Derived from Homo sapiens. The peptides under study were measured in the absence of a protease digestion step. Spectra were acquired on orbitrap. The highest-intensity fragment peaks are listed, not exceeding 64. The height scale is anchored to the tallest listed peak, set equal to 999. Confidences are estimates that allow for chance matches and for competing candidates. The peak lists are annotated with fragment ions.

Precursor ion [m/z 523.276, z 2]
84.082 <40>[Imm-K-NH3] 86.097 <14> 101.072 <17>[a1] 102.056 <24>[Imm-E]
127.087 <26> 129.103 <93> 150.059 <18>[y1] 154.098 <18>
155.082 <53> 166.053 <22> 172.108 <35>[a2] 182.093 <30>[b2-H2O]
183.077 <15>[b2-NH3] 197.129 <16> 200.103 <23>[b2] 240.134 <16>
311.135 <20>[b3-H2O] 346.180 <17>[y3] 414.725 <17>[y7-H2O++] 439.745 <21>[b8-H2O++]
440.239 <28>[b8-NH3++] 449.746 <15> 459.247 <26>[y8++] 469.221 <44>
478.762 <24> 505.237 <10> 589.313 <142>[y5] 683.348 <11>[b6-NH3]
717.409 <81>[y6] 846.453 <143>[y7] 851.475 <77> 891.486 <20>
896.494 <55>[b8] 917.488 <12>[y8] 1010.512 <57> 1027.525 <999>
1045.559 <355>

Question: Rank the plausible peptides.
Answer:
1) QAEKSRPVM, 0.99

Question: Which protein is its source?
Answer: Nitric oxide synthase-interacting protein (NOSIP, Q9Y314), residues 291 to 299.